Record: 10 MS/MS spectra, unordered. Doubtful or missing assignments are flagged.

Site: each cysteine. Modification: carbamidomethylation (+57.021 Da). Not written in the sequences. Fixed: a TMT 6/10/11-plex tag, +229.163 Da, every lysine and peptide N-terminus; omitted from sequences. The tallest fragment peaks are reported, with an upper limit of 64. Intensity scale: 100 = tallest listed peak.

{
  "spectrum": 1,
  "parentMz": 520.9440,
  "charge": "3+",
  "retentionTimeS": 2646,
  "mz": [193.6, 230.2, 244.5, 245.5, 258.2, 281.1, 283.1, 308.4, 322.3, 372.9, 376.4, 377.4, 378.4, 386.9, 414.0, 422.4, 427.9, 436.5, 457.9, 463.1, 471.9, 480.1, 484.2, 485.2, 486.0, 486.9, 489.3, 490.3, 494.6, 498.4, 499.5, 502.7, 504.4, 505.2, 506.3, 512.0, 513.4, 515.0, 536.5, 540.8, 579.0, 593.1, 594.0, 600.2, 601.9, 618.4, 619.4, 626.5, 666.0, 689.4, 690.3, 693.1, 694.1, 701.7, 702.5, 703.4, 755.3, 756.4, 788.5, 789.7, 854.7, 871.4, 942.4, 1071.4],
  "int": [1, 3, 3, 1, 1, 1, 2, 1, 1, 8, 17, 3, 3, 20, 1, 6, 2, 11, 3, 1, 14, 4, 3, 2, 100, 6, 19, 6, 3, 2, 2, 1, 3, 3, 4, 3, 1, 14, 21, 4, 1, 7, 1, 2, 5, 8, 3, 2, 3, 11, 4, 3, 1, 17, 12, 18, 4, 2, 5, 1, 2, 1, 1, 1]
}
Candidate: ERY(+79.97)LAENK (favoured)
Annotation: 376.4: y1, 377.4: y1 iso1, 436.5: b4^2, 471.9: b5^2, 536.5: b6^2, 601.9: y7^2

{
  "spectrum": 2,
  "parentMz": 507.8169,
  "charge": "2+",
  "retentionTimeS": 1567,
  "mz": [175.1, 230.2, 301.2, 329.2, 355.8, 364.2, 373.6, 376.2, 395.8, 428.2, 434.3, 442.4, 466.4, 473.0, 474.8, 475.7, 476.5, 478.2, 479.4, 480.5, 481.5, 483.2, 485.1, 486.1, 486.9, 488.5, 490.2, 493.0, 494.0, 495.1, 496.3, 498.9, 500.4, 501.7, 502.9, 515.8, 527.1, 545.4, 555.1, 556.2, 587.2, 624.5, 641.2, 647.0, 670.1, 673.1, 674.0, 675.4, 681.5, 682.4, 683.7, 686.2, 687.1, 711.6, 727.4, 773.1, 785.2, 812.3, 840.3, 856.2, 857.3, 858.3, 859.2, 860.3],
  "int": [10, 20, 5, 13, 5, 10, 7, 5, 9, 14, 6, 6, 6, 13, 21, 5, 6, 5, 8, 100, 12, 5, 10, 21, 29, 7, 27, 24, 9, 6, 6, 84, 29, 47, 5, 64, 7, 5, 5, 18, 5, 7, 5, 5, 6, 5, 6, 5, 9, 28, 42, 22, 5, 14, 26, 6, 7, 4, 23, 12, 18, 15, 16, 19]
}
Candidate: VVQNGLR (favoured)
Annotation: 175.1: y1, 230.2: y4^2, 301.2: a1, 329.2: b1, 428.2: b2, 498.9: precursor-18^2, 556.2: b3, 587.2: y5, 670.1: b4, 686.2: y6, 687.1: y6 iso1, 727.4: b5, 840.3: b6

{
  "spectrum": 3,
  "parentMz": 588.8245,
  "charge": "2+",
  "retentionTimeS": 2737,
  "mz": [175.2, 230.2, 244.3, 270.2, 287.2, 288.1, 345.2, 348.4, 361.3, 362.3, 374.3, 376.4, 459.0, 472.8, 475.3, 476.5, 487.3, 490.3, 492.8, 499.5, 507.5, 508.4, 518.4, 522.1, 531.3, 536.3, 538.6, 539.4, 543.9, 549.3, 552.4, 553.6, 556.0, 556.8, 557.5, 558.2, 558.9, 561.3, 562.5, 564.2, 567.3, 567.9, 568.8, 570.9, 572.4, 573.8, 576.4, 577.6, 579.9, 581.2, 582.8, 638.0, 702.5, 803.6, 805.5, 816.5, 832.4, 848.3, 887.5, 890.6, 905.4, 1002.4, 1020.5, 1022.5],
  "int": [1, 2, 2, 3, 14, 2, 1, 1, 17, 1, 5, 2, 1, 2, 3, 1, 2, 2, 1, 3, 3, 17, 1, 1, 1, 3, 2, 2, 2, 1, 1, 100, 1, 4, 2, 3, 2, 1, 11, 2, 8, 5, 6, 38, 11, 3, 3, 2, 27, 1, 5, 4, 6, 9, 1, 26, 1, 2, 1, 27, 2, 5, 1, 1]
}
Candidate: unknown

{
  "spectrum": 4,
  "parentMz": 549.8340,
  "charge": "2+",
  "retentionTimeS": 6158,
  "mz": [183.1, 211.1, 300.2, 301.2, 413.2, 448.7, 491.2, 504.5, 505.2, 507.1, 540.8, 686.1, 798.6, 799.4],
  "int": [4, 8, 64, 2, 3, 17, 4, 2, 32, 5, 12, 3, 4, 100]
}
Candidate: no peptide assigned

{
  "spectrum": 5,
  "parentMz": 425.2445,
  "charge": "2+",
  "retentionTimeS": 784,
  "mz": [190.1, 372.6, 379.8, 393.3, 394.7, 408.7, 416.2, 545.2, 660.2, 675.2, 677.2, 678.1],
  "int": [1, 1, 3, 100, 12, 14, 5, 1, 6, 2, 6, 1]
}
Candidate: no confident match

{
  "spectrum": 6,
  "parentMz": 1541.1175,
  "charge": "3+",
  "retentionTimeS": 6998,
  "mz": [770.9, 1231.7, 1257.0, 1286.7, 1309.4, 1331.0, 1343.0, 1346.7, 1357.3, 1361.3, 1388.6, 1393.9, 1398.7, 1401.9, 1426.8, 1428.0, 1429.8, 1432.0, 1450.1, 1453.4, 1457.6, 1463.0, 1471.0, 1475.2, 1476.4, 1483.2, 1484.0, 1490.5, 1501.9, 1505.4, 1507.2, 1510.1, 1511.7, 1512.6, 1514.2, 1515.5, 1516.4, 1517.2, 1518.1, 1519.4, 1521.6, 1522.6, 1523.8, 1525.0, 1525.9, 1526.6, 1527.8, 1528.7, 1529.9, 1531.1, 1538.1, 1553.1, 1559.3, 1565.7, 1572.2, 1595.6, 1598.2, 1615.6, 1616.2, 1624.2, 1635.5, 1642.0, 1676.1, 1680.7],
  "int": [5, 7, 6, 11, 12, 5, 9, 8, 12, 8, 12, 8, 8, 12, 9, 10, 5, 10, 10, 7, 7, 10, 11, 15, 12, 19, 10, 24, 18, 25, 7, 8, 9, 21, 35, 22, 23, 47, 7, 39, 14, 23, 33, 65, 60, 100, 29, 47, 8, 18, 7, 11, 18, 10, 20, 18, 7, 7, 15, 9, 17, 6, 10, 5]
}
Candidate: none found

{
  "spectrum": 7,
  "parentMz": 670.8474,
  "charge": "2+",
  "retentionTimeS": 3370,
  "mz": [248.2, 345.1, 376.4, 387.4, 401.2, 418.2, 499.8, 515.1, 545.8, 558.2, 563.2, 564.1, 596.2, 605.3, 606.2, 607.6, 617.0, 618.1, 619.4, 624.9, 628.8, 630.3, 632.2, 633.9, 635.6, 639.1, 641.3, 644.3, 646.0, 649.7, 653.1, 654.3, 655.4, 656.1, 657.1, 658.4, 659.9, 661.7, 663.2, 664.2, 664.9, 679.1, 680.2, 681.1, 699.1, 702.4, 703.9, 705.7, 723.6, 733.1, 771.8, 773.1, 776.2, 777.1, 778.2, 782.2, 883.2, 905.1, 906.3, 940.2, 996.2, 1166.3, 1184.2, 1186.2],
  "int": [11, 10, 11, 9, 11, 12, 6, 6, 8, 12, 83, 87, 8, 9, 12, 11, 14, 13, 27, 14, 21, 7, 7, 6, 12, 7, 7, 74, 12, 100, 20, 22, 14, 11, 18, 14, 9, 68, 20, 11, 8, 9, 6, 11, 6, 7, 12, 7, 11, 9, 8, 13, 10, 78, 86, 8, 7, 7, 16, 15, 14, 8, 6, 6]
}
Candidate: unassigned

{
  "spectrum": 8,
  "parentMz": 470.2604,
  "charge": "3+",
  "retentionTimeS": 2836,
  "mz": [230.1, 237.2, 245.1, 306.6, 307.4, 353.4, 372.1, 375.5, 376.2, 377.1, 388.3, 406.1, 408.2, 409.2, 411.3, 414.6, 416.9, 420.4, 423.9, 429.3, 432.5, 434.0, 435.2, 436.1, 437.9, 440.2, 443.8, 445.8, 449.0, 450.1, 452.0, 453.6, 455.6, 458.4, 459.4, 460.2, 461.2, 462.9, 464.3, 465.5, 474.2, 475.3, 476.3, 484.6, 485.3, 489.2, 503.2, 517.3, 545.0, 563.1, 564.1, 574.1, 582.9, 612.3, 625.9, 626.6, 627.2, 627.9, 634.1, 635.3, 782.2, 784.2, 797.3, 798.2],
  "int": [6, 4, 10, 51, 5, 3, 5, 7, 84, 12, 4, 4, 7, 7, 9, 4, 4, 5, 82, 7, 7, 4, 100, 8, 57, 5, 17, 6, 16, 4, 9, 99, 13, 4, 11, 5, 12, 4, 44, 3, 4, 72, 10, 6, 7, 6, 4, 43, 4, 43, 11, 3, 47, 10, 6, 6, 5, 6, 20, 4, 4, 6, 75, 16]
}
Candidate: MSDAYHVK (favoured)
Annotation: 306.6: y3^2, 376.2: y1, 377.1: y1 iso1, 388.3: y4^2, 423.9: y5^2, 464.3: precursor-18^3, 475.3: y2, 476.3: y2 iso1, 517.3: b7^2, 563.1: b3, 564.1: b3 iso1, 612.3: y3, 634.1: b4, 635.3: b4 iso1, 797.3: b5, 798.2: b5 iso1

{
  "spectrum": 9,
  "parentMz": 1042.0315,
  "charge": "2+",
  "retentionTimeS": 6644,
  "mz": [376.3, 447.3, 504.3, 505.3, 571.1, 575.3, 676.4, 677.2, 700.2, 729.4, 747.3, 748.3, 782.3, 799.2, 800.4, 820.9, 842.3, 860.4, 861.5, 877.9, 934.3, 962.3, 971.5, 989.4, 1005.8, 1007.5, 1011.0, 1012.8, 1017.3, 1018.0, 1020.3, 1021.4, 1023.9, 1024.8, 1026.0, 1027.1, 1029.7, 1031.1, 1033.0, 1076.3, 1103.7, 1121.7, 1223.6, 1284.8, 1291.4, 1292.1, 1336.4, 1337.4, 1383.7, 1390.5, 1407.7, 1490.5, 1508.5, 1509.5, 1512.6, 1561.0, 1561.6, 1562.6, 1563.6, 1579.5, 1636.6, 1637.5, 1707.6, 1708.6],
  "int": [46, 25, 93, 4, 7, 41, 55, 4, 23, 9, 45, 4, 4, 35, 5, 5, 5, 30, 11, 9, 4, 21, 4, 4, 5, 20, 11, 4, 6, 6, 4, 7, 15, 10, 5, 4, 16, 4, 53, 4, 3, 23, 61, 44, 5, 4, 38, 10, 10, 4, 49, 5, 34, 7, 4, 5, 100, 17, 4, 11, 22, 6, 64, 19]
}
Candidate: not identified

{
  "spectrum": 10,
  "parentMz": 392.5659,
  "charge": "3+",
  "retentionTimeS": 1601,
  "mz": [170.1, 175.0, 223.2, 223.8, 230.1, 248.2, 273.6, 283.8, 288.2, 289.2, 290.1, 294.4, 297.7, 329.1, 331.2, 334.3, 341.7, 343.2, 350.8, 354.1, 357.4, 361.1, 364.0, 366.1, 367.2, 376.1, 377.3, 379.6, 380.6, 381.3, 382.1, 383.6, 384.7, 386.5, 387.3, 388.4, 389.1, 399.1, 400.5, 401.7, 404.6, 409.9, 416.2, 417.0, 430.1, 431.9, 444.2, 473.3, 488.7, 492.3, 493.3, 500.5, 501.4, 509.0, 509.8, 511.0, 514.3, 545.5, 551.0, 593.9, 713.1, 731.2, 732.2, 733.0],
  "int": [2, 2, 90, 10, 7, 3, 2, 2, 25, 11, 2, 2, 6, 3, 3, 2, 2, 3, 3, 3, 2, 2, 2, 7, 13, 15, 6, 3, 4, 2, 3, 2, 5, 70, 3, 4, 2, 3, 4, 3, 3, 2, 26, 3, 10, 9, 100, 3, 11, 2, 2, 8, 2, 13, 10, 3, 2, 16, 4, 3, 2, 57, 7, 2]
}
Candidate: not identified

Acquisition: The material is from Mus musculus. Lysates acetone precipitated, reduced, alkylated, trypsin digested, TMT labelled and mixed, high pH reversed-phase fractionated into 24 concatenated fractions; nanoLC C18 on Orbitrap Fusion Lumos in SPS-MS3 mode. The proteins were cleaved with trypsin. How were the ions fragmented? By CID. The fragment scans are low resolution (about ±0.5 m/z).